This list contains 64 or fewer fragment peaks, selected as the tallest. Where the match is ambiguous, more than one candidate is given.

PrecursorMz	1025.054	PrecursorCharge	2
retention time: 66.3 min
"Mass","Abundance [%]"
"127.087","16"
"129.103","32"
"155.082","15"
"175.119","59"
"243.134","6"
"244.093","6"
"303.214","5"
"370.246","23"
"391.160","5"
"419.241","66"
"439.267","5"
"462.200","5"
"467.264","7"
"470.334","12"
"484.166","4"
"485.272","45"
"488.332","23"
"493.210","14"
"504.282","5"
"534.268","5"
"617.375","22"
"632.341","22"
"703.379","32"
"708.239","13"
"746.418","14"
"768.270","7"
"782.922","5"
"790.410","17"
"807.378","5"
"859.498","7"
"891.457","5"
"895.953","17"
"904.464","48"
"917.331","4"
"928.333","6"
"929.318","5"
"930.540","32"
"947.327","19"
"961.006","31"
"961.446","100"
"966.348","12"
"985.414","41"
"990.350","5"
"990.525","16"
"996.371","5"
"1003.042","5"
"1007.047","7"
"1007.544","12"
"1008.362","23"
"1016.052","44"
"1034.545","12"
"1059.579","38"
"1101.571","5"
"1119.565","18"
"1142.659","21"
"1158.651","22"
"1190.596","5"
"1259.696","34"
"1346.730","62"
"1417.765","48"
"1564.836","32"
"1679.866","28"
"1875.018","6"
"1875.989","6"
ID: KLQDFASTVEALEEGKKR
Confidence: secure
Modified residues: none
Matched intensity: 61%
Protein's organism: Homo sapiens
Neutral mass: 2048.093 Da
Order not shown by the fragments: G15-K16
Identified fragments: y1 at 175.12, internal LE at 243.13, internal QD at 244.09, y2 at 303.21, b3 at 370.25, internal QDF at 391.16, internal QDFA at 462.20, b4-H2O at 467.26, b4 at 485.27, y4 at 488.33, y5 at 617.38, b5 at 632.34, b6 at 703.38, y6 at 746.42, y14(2+) at 782.92, b7 at 790.41, y7 at 859.50, b8 at 891.46, y16-NH3(2+) at 895.95, y16(2+) at 904.46, y8 at 930.54, y17(2+) at 961.01, b9 at 990.53, p-H2O(2+) at 1016.05, y9 at 1059.58, b10 at 1119.57, y10 at 1158.65, y11 at 1259.70, y12 at 1346.73, y13 at 1417.77, y14 at 1564.84, y15 at 1679.87

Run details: The sample material stems from Homo sapiens. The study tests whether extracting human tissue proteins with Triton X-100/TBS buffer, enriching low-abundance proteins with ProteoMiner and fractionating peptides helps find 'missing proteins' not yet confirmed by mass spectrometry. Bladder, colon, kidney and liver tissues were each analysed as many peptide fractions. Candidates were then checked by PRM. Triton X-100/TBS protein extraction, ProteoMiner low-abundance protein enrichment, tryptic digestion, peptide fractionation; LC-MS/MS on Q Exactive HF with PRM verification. Recorded for this sample: material: kidney tissue; method: LC-MS/MS, Q Exactive HF. The peptides come from proteins digested with trypsin. How were the ions fragmented? By HCD.